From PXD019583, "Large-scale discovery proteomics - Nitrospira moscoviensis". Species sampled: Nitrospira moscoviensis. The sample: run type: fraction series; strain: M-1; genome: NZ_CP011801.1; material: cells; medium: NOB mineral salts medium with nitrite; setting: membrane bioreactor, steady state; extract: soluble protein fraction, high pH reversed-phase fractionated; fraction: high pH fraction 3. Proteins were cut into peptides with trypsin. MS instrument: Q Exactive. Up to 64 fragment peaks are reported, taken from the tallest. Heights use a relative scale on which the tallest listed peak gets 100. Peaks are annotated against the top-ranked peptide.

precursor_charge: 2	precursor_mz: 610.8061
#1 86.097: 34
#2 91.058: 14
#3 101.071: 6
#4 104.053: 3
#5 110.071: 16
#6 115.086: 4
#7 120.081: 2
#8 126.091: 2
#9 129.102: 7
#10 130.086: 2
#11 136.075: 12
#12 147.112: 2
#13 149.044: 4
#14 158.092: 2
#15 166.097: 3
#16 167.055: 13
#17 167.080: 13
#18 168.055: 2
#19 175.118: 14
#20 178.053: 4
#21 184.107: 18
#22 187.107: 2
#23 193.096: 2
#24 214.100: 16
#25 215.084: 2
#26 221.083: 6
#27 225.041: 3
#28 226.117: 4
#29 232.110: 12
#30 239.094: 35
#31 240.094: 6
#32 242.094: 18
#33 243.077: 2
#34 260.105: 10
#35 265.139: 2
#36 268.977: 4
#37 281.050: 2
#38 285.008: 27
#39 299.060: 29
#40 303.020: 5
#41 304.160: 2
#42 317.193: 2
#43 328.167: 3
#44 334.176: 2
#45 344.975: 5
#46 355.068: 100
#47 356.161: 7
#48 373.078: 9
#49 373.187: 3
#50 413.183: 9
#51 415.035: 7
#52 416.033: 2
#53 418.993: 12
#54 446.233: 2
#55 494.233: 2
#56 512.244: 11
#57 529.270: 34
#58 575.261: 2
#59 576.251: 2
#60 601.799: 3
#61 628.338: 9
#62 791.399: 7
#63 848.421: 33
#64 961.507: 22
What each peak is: y1 = 175.118 | y2 = 304.160 | y4 = 529.270 | y5 = 628.338 | y6 = 791.399 | y7 = 848.421 | y8 = 961.507 | b2 = 260.105 | b3 = 373.187 | y1-17 = 158.092 | y4-17 = 512.244 | b2-18 = 242.094 | b2-17 = 243.077 | b3-17 = 356.161 | b4-17 = 413.183 | b5-18 = 575.261 | b5-17 = 576.251 | a1 = 101.071 | a2 = 232.110 | precursor-18^2 = 601.799 | int. IGY = 334.176 | imm. L/I = 86.097 | imm. M = 104.053 | imm. Y = 136.075
Candidates: {"QMIGYVPQER": "near certain"}
Formula: C53H85N15O16S; Theoretical neutral mass: 1219.6019 Da; Share of listed intensity explained: 40%; Backbone bonds with an ion: 7 of 9; Protein's organism: Nitrospira moscoviensis; Observed mass: 1219.598 Da; Residues the ladder does not order: Q1-M2, P7-Q8